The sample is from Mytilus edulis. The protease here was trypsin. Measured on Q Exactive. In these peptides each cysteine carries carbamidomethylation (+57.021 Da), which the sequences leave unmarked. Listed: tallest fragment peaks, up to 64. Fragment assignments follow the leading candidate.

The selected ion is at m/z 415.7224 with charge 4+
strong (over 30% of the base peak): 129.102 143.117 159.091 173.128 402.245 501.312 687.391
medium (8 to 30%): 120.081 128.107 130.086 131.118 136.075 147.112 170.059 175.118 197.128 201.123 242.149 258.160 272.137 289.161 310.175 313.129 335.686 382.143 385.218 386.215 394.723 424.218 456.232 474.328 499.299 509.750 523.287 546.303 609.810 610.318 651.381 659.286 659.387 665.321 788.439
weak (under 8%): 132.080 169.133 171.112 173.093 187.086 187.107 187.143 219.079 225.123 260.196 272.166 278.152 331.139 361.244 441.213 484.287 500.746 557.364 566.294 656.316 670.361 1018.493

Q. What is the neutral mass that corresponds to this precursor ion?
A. The calculation (m/z − 1.00728) × 4 returns 1658.860 Da.

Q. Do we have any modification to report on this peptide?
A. No, none.

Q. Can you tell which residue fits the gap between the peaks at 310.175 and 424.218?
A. That is a gap of 114.043, so it matches asparagine (N) (residue mass 114.043).

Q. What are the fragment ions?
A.
147.11  y1 +K
310.18  y2 +Y
424.22  y3 +N
523.29  y4 +V
651.38  y5 +K
788.44  y6 +H
394.72  y6++
1018.49  y8 +DD
509.75  y8++
566.29  y9++ +L
609.81  y10++ +S
201.12  b2 +TV
129.10  y1-H2O
130.09  y1-NH3
500.75  y8-H2O++
665.32  y11-NH3++
610.32  b11-NH3++
173.13  a2
136.08  immonium Y

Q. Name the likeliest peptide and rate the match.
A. {"TVLQSLDDHKVNYK": "firm, 99%"}

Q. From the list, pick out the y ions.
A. y1, y2, y3, y4, y5, y6, y8, y9 and y10.

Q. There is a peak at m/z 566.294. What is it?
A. The peak at m/z 566.294 belongs to y9++, i.e. the last 9 residues (LDDHKVNYK), charge 2+.

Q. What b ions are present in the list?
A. b2.

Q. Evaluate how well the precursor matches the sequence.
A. m/z (calc) = 415.7230; error = -1.4 ppm.